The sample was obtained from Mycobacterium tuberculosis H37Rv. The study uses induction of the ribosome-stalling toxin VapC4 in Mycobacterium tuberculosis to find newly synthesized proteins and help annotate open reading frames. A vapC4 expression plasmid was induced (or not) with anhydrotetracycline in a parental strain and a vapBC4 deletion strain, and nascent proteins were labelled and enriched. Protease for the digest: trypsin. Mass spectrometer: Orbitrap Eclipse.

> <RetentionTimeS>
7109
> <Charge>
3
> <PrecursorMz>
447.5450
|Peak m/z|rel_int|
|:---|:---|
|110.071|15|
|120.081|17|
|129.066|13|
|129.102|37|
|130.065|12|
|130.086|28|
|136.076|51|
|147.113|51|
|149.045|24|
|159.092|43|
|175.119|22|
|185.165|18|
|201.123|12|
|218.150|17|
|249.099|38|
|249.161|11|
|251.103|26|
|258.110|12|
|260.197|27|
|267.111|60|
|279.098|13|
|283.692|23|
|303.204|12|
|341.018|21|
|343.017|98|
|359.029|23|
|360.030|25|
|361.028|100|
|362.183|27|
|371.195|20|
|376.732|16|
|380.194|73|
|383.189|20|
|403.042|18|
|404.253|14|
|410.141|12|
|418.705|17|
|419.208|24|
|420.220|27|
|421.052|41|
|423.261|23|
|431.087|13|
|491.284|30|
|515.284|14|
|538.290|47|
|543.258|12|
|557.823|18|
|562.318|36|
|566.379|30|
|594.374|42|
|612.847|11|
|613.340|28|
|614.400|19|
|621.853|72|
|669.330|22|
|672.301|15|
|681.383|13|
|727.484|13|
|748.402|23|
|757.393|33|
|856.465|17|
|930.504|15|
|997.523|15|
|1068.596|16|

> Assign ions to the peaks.
110.071 [Imm-H], 129.102 [y1-H2O], 130.086 [y1-NH3], 136.076 [Imm-Y], 147.113 [y1], 249.099 [b2-H2O], 260.197 [y2], 267.111 [b2], 362.183 [b3-H2O], 380.194 [b3], 410.141 [internal MDY], 423.261 [y3], 538.290 [y4], 543.258 [b4], 669.330 [y5], 672.301 [b5]

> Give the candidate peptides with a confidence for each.
EHLYEMDYLK
ID confidence: very strong, 99%
Lower-ranked matches: n/a

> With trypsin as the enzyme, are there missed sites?
No, none.

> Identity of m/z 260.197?
Identity of m/z 260.197: y2 - the last 2 residues (LK), charge 1+.